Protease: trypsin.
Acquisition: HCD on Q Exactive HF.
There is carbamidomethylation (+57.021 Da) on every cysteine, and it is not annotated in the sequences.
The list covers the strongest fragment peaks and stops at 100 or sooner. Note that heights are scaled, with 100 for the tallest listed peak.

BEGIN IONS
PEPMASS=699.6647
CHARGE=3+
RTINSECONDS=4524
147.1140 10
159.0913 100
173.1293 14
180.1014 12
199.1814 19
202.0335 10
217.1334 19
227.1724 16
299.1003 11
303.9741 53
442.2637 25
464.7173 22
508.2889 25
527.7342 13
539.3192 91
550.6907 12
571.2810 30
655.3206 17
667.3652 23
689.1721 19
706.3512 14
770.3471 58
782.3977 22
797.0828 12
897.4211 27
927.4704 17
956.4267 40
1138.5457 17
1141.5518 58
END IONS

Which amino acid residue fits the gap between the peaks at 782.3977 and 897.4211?
For a gap of 115.0234, the match is aspartate (D), with residue mass 115.0269.

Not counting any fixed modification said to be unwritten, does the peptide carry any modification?
Yes; oxidation on M6.

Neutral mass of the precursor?
It comes to 2095.972 Da, via (m/z − 1.00728) × 3.

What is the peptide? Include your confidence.
* HGITVM[+15.9949]DWPFDDGAPPPTK, probability 0.99

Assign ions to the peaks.
y1+ 147.1140; y4+ 442.2637; y5+ 539.3192; y7+ 667.3652; y8+ 782.3977; y9+ 897.4211; y11+ 1141.5518; y11++ 571.2810; b5+ 508.2889; b6+ 655.3206; b7+ 770.3471; b8+ 956.4267; b7-CH4SO+ 706.3512; immonium W 159.0913